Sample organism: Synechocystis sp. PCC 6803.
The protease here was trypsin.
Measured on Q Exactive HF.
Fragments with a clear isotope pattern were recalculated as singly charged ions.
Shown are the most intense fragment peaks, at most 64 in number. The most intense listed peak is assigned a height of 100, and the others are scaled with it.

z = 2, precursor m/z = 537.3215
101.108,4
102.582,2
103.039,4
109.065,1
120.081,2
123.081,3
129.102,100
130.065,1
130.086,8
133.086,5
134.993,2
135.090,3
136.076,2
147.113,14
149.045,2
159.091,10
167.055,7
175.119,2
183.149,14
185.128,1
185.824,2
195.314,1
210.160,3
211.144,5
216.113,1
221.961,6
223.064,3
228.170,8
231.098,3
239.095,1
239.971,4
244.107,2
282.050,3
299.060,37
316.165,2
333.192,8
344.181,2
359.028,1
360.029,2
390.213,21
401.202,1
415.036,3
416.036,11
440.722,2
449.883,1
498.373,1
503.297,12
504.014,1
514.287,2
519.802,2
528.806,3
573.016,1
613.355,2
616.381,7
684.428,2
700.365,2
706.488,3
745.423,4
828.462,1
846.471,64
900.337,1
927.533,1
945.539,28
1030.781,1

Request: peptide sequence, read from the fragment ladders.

The precursor has m/z 537.3215 and charge 2+, which gives a neutral mass of 1072.628 Da.

y series, reading in from the C-terminus, initial value water plus a proton (19.018):
y1 147.113: +128.095 = K
y2 333.192: +186.079 = W
y3 390.213: +57.021 = G
y4 503.297: +113.084 = L/I
y5 616.381: +113.084 = L/I
y6 745.423: +129.042 = E
y7 846.471: +101.048 = T
y8 945.539: +99.068 = V
From the last y ion to the whole peptide (MH+): 128.10 = K

Take a proton (1.007) as the start and read the b series from the N-terminus:
b2 228.170: +227.163 = a gap (could be K + V, in either order)
b? 684.428: +456.258 = a stretch of undetermined residues
b? 927.533: +243.105 = a gap (could be D + K, or D + Q, or E + N, or G + W, in either order)
Remainder from the last b ion to MH+ minus water: 128.09 = K

The peptide KVTEILGWK is the match, with a theoretical mass of 1072.628 Da. These steps cannot tell L from I.

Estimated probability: 99%
Interpreted peaks:
ion	m/z
y1 +K	147.113
y2 +W	333.192
y3 +G	390.213
y4 +L	503.297
y5 +I	616.381
y6 +E	745.423
y7 +T	846.471
y8 +V	945.539
b2 +KV	228.170
b6	684.428
b8 +GW	927.533
y1-18	129.102
y1-17	130.086
y2-17	316.165
y7-18	828.462
b2-18	210.160
b2-17	211.144
a1	101.108
precursor-17^2+	528.806
int(GW-28)	216.113
int(TE)	231.098
int(GW)	244.107
int(TEI)	344.181
immonium W	159.091